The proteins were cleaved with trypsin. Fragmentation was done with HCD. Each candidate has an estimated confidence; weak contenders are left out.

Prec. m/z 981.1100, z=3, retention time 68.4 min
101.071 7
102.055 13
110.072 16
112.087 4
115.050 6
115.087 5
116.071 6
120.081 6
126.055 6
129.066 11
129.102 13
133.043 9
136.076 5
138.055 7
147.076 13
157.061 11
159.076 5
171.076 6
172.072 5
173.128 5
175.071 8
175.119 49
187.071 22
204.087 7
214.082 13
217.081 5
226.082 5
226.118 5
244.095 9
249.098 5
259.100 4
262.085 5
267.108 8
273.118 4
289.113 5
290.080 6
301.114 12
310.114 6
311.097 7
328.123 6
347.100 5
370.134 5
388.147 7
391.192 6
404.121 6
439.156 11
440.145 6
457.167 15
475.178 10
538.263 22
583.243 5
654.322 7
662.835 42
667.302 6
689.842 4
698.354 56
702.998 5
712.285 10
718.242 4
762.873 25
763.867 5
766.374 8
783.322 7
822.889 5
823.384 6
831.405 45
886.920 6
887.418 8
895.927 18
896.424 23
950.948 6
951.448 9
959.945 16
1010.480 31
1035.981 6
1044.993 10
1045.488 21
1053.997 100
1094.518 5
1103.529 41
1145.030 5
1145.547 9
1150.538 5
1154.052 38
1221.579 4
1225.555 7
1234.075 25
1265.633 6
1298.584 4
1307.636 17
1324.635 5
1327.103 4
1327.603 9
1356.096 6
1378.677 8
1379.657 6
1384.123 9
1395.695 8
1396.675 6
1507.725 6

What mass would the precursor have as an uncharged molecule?
2940.308 Da, obtained as 3 × (m/z − 1.00728).

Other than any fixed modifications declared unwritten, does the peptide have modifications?
Yes, record carbamidomethylation on C7.

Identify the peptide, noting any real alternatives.
SSGGGEC(cam)TVSTQEHEAPGTFRVEFSER (near certain)

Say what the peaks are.
* 101.07 = immonium Q
* 102.06 = immonium E
* 110.07 = immonium H
* 112.09 = immonium R-NH3
* 115.05 = int(GG)
* 120.08 = immonium F
* 133.04 = immonium C(cam)
* 147.08 = a2
* 157.06 = b2-H2O
* 159.08 = int(GT)
* 172.07 = int(GGG)
* 175.07 = b2
* 175.12 = y1
* 187.07 = int(GE)
* 214.08 = b3-H2O
* 217.08 = int(SE)
* 226.08 = int(GGE-H2O)
* 226.12 = int(APG)
* 244.10 = int(GGE)
* 249.10 = int(EH-H2O)
* 262.09 = int(C(cam)T)
* 267.11 = int(EH)
* 289.11 = b4
* 290.08 = int(EC(cam))
* 301.11 = int(GGGE)
* 328.12 = b5-H2O
* 347.10 = int(GEC(cam))
* 391.19 = y3
* 404.12 = int(GGEC(cam))
* 457.17 = b6-H2O
* 475.18 = b6
* 538.26 = y4
* 654.32 = y11-NH3²⁺
* 662.84 = y11²⁺
* 667.30 = y5
* 689.84 = y12-NH3²⁺
* 698.35 = y12²⁺
* 718.24 = b8-H2O
* 762.87 = y13²⁺
* 766.37 = y6
* 822.89 = y14-NH3²⁺
* 823.38 = y14-NH3²⁺+i
* 831.41 = y14²⁺
* 886.92 = y15-H2O²⁺
* 887.42 = y15-NH3²⁺
* 895.93 = y15²⁺
* 896.42 = y15²⁺+i
* 950.95 = y16-H2O²⁺
* 951.45 = y16-NH3²⁺
* 959.95 = y16²⁺
* 1010.48 = y17²⁺
* 1044.99 = y18-H2O²⁺
* 1045.49 = y18-NH3²⁺
* 1054.00 = y18²⁺
* 1094.52 = y19-H2O²⁺
* 1103.53 = y19²⁺
* 1145.55 = y20-NH3²⁺
* 1154.05 = y20²⁺
* 1225.56 = y21-NH3²⁺
* 1234.08 = y21²⁺
* 1298.58 = y22²⁺
* 1307.64 = y11-NH3
* 1327.10 = y23²⁺
* 1327.60 = y23²⁺+i
* 1378.68 = y12-NH3
* 1395.70 = y12
* 1507.73 = y13-NH3

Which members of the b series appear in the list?
b2, b4 and b6.